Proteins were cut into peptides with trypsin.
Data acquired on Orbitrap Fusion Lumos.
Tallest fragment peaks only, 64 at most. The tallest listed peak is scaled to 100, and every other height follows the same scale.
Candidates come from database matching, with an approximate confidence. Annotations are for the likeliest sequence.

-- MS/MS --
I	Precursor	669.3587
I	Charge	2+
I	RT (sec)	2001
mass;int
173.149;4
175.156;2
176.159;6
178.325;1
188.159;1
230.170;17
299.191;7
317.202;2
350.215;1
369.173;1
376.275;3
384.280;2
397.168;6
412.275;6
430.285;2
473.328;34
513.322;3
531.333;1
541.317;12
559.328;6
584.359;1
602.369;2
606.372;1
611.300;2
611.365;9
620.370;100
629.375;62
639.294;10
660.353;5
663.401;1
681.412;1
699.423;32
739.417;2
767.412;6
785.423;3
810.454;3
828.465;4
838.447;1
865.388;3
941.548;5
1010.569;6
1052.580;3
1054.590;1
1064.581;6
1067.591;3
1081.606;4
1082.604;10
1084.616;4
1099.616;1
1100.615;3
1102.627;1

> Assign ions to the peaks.
376.275 [y1]; 473.328 [y2]; 602.369 [y3]; 699.423 [y4]; 350.215 [y4^2+]; 828.465 [y5]; 941.548 [y6]; 397.168 [b1]; 639.294 [b3]; 865.388 [b5]; 584.359 [y3-18]; 681.412 [y4-18]; 810.454 [y5-18]; 412.275 [b2-98]; 541.317 [b3-98]; 767.412 [b5-98]; 369.173 [a1]; 611.300 [a3]; 620.370 [precursor-98^2+]; 660.353 [precursor-18^2+]; 230.170 [cleaved tag]

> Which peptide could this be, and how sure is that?
[TMT6plex]-S[Phospho]LEPEPK[TMT6plex]
Confidence in the match: high

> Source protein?
FH1/FH2 domain-containing protein 1 (Fhod1, Q6P9Q4), residues 514 to 520.

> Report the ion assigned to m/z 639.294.
The identity of the m/z 639.294 peak is b3: the first 3 residues (SLE), charge 1+.